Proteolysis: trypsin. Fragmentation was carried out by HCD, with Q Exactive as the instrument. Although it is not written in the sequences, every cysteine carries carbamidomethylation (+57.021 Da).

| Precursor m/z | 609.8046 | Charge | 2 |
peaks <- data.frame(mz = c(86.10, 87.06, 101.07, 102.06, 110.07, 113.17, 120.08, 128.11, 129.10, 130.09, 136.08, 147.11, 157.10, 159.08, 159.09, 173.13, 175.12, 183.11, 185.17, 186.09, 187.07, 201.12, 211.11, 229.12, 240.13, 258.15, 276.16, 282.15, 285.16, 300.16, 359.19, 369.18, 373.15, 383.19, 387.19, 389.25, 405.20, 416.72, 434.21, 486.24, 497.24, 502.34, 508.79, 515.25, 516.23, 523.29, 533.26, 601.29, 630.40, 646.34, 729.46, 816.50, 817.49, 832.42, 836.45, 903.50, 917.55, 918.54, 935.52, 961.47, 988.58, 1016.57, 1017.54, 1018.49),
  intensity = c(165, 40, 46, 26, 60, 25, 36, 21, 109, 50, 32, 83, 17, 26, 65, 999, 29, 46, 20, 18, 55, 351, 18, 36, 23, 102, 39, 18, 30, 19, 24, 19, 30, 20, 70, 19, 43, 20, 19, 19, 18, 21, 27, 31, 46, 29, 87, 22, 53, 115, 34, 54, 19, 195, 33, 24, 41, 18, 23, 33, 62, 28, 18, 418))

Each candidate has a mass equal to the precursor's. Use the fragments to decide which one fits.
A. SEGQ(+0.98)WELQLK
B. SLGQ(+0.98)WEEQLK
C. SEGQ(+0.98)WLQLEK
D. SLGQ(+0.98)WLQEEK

SLGQ(+0.98)WLQEEK, choice D.

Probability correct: 99%
Annotated peaks:
- Imm-L/I, 86.10
- Imm-Q, 101.07
- Imm-E, 102.06
- y1-H2O, 129.10
- y1-NH3, 130.09
- y1, 147.11
- internal-GQ(+0.98)-CO, 159.08
- Imm-W, 159.09
- a2, 173.13
- b2-H2O, 183.11
- internal-GQ(+0.98), 187.07
- b2, 201.12
- b3-H2O, 240.13
- b3, 258.15
- y2, 276.16
- internal-LGQ(+0.98), 300.16
- a4, 359.19
- b4-H2O, 369.18
- internal-GQ(+0.98)W, 373.15
- b4, 387.19
- y3, 405.20
- y6++, 416.72
- internal-LGQ(+0.98)W, 486.24
- y4-H2O, 515.25
- y4-NH3, 516.23
- y4, 533.26
- parent-NH3++, 601.29
- y5, 646.34
- y6, 832.42
- y7, 961.47
- y8, 1018.49